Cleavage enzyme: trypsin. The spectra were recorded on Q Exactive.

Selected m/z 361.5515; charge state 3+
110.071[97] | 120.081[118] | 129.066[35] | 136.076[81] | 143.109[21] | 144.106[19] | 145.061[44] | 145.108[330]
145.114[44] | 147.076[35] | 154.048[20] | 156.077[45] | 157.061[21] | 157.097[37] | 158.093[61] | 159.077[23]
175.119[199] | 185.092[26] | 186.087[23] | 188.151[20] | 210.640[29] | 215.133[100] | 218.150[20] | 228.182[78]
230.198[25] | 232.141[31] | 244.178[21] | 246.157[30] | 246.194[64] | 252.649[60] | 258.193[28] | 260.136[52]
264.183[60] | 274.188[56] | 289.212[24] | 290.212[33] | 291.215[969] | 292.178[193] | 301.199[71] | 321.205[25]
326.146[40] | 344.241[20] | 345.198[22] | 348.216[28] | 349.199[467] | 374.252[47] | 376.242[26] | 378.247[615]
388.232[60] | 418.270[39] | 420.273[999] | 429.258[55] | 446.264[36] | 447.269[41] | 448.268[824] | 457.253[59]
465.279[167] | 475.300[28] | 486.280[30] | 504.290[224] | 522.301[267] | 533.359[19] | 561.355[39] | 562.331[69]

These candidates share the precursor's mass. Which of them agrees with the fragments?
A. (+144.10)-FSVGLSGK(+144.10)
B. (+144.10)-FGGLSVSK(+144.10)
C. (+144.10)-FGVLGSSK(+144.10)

It is C, (+144.10)-FGVLGSSK(+144.10). Count of matched b and y ions: 2 for A, 4 for B and 8 for C.

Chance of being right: 0.99
Fragment ions:
| m/z | ion |
|---|---|
| 291.215 | y1 |
| 378.247 | y2 |
| 465.279 | y3 |
| 522.301 | y4 |
| 292.178 | b1 |
| 349.199 | b2 |
| 448.268 | b3 |
| 561.355 | b4 |
| 274.188 | y1-NH3 |
| 447.269 | y3-H2O |
| 504.290 | y4-H2O |
| 252.649 | y4-H2O^2 |
| 264.183 | a1 |
| 321.205 | a2 |
| 420.273 | a3 |
| 533.359 | a4 |
| 145.061 | int GS |
| 157.097 | int GV |
| 120.081 | immonium F |
| 145.108 | whole tag |